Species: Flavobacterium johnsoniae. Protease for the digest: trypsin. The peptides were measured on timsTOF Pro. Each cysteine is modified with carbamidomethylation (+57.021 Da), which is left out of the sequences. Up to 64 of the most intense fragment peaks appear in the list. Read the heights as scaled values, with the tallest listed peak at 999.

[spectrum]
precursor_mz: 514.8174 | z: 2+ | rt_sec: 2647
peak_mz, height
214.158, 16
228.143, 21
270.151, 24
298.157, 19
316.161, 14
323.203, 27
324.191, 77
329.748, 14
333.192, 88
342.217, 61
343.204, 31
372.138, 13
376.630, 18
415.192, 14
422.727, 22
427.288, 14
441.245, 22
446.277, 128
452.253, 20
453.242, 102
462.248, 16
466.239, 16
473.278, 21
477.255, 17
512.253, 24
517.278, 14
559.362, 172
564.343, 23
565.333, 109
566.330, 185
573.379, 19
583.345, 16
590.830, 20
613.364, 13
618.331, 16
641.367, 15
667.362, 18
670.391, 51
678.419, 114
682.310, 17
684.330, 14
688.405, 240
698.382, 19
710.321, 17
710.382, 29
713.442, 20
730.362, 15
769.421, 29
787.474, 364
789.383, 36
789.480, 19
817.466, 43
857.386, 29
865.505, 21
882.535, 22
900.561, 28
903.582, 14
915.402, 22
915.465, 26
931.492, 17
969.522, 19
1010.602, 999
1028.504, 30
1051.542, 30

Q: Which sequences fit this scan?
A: QLVEILWK (confidence 90%)

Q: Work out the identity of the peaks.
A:
a2	214.158
b3-NH3	324.191
y2	333.192
y3	446.277
b4-H2O	452.253
y4	559.362
b5-H2O	565.333
b5	583.345
y5-H2O	670.391
b6-H2O	678.419
y5	688.405
y6	787.474
y7	900.561

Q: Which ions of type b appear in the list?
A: b5.

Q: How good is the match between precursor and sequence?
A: The calculated value is m/z 514.8106, and the resulting error is +13.2 ppm.